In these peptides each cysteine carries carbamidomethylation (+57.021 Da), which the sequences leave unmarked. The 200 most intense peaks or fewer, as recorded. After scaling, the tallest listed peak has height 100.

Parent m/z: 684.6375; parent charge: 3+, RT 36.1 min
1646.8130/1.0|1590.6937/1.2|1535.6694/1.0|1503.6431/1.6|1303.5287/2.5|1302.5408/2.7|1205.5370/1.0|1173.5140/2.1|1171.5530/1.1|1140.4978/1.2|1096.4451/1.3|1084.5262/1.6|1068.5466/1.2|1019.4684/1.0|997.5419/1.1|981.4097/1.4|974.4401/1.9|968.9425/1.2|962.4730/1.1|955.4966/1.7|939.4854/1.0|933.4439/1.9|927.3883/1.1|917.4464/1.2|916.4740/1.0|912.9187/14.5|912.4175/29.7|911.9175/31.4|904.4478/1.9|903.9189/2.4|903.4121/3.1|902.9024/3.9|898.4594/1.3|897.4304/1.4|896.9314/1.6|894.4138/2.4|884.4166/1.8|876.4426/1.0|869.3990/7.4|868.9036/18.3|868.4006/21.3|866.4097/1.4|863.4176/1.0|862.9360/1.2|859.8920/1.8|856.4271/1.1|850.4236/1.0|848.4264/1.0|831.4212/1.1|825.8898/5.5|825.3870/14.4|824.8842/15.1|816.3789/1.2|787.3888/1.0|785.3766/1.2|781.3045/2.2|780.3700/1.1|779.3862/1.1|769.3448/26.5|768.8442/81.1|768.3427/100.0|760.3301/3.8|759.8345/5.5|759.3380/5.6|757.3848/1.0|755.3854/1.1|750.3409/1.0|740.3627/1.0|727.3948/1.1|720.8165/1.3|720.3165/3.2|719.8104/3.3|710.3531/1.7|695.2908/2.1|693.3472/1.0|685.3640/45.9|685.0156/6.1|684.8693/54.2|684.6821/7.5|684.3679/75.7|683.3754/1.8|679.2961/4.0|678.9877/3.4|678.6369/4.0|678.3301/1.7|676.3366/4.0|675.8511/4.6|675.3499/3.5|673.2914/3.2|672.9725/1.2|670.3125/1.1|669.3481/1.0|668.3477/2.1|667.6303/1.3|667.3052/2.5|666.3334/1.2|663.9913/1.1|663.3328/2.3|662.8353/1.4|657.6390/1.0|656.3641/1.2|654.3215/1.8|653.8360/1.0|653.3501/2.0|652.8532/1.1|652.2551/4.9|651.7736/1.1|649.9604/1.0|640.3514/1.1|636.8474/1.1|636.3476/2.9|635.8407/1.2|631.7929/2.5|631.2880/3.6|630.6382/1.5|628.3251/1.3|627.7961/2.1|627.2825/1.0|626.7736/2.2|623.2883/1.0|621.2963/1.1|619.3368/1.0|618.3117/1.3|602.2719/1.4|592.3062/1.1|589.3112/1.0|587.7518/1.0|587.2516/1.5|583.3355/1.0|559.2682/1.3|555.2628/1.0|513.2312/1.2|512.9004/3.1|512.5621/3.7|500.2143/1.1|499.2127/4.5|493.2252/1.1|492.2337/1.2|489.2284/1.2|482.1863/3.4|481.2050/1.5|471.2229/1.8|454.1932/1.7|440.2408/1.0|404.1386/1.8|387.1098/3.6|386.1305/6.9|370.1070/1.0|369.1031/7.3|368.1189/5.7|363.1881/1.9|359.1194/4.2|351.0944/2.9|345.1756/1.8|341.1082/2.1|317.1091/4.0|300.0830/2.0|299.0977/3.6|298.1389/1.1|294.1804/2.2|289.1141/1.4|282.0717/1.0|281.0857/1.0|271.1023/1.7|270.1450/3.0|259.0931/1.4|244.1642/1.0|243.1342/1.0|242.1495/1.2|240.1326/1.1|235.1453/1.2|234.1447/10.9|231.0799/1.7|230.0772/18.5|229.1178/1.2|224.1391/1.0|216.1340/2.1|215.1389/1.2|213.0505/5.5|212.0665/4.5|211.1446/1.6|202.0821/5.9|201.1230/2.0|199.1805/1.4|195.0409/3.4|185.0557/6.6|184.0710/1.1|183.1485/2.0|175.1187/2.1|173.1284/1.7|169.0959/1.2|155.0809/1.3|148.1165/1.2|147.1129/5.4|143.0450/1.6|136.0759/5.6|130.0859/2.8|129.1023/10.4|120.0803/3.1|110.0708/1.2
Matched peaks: 129.10: y1-H2O; 130.09: y1-NH3; 147.11: y1; 148.12: y1 isotope; 173.13: SL-CO internal; 183.15: LP-CO internal; 201.12: SL internal; 202.08: a2; 211.14: LP internal; 212.07: b2-H2O; 213.05: b2-NH3; 216.13: y2-H2O; 229.12: DL internal; 230.08: b2; 231.08: b2 isotope; 234.14: y2; 235.15: y2 isotope; 259.09: EE internal; 289.11: a3; 299.10: b3-H2O; 300.08: b3-NH3; 317.11: b3; 345.18: y3-H2O; 363.19: y3; 386.13: b4-H2O; 387.11: b4-NH3; 404.14: b4; 440.24: PWR internal; 492.23: y4; 499.21: b5-H2O; 500.21: b5-H2O isotope; 555.26: PWRD internal; 626.77: y10^2+; 627.80: b11-NH3^2+; 652.26: y5; 668.35: PWRDL internal; 669.35: PWRDL internal isotope; 678.64: precursor-H2O^3+; 719.81: y11^2+; 720.32: y11^2+ isotope; 720.82: y11^2+ 2nd isotope; 755.39: PWRDLS internal; 759.34: y12-H2O^2+; 759.83: y12-H2O^2+ isotope; 760.33: y12-H2O^2+ 2nd isotope; 768.34: y12^2+; 768.84: y12^2+ isotope; 769.34: y12^2+ 2nd isotope; 781.30: y6; 816.38: y13-NH3^2+; 824.88: y13^2+; 825.39: y13^2+ isotope; 825.89: y13^2+ 2nd isotope; 859.89: y14-NH3^2+; 868.40: y14^2+; 868.90: y14^2+ isotope; 869.40: y14^2+ 2nd isotope; 902.90: y15-H2O^2+; 903.41: y15-H2O^2+ isotope; 903.92: y15-H2O^2+ 2nd isotope; 911.92: y15^2+; 912.42: y15^2+ isotope; 912.92: y15^2+ 2nd isotope; 968.94: y16^2+; 981.41: y8; 1096.45: y9; 1535.67: y12
Putative IDs:
1. DNSSLPWRDLSECEESK (prob. 99%)
Mods: only the fixed ones; Chemical formula: C84H130N24O34S; Monoisotopic mass: 2050.8902 Da; Matched intensity: 56%; Neutral mass: 2050.891 Da; Residues whose order the peaks leave open: L10-S11

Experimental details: Method used for fragmentation: HCD. These are synthetic peptides, not a digest.